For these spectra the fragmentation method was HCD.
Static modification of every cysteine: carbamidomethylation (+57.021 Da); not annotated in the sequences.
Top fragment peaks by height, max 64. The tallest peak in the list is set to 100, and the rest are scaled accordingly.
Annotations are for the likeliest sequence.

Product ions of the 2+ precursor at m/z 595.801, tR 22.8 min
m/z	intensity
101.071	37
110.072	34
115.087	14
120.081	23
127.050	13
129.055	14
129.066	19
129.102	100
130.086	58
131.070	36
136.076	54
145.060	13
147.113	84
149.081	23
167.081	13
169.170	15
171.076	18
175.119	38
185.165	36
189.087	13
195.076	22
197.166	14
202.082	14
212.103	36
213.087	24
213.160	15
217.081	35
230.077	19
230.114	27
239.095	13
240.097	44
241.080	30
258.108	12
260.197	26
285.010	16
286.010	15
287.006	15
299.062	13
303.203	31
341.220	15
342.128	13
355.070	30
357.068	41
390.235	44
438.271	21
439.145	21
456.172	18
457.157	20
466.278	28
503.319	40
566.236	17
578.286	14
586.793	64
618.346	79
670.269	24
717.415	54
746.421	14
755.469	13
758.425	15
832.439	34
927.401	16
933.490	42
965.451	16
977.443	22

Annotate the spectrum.
147.11 y1 +K
303.20 y3 +GV
390.24 y4 +S
503.32 y5 +L
618.35 y6 +D
717.42 y7 +V
832.44 y8 +D
933.49 y9 +T
258.11 b2 +QE
129.10 y1-H2O
130.09 y1-NH3
240.10 b2-H2O
241.08 b2-NH3
342.13 b3-NH3
456.17 b4-H2O
457.16 b4-NH3
670.27 b6-H2O
927.40 b9-H2O
101.07 a1
230.11 a2
586.79 p-H2O++
127.05 internal SG-H2O
145.06 internal SG
189.09 internal TD-CO
217.08 internal TD

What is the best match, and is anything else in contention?
QETDVDLSGVK
Conf.: 99%

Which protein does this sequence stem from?
NADPH--cytochrome P450 reductase (POR, P16435), residues 157 to 167.